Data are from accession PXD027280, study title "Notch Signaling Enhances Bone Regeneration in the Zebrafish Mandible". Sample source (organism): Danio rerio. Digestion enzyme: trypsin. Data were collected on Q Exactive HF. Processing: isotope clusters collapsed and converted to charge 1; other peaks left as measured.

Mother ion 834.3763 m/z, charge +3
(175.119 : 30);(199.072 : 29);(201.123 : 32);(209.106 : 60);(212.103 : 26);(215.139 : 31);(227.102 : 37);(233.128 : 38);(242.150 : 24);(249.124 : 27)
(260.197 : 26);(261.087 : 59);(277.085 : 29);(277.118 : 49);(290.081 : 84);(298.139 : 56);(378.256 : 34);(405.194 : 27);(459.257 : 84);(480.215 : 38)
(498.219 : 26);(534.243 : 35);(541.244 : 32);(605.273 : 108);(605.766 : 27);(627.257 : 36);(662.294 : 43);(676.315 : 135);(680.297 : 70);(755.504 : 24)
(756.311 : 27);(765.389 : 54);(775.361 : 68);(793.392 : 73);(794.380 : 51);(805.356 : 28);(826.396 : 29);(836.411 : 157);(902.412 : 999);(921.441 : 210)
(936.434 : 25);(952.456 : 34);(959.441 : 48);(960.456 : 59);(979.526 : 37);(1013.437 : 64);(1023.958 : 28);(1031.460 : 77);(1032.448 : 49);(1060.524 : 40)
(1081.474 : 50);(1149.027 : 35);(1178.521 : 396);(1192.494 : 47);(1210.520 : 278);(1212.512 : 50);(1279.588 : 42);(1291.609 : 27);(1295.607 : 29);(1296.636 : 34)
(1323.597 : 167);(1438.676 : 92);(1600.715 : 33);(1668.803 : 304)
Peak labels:
405.194,y3 +EEK
534.243,y4 +E
605.273,y5 +A
676.315,y6 +A
805.356,y7 +E
902.412,y8 +P
1031.460,y9 +E
1178.521,y10 +F
1291.609,y11 +I
680.297,b5
793.392,b6 +I
921.441,b7 +Q
1081.474,b8 +C(cam)
541.244,b8 2+
1210.520,b9 +E
605.766,b9 2+
1323.597,b10 +I
662.294,b10 2+
1013.437,y9-H2O
959.441,y16-H2O 2+
775.361,b6-H2O
1192.494,b9-H2O
765.389,a6
1295.607,a10
227.102,int EP
242.150,int IQ
249.124,int FE-CO
277.118,int FE
290.081,int C(cam)E
298.139,int PEA
498.219,int PEAAE
Rank 1: EEH(cam)LNIQC(cam)EIFEPEAAEEEK (prob. 0.35) or (cam)-EEHLNIQC(cam)EIFEPEAAEEEK (prob. 0.15) or EE(cam)HLNIQC(cam)EIFEPEAAEEEK (prob. 0.10) or E(cam)EHLNIQC(cam)EIFEPEAAEEEK (prob. 0.10)
The doubt is over which residue is modified.
Precursor neutral mass: 2500.107 Da